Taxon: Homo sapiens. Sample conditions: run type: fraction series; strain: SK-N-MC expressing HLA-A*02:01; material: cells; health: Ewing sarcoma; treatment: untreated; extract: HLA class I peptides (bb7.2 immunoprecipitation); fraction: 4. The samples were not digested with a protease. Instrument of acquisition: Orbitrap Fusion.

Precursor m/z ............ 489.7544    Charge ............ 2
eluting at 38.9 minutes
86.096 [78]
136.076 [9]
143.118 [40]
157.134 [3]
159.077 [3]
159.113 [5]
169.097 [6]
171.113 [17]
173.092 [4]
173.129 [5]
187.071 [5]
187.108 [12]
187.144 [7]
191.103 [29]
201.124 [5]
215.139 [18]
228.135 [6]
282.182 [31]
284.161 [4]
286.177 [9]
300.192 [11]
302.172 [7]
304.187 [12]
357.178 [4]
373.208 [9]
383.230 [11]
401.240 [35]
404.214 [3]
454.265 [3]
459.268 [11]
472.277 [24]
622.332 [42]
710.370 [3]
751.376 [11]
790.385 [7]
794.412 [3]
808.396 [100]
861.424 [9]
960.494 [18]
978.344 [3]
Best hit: GLGEYNRAV (99%)
Calculated mass: 977.4930 Da; Error: +1.2 ppm; Backbone bonds with an ion: 6 of 8; Protein match: Calmodulin-regulated spectrin-associated protein 3 (CAMSAP3, Q9P1Y5); Residues: 695-703; Protein's organism: Homo sapiens
Peak assignments: 459.268 y4 | 622.332 y5 | 751.376 y6 | 808.396 y7 | 171.113 b2 | 228.135 b3 | 357.178 b4 | 790.385 b7 | 861.424 b8 | 143.118 a2 | 159.077 internal-GE-CO | 187.071 internal-GE | 86.096 immonium L/I | 136.076 immonium Y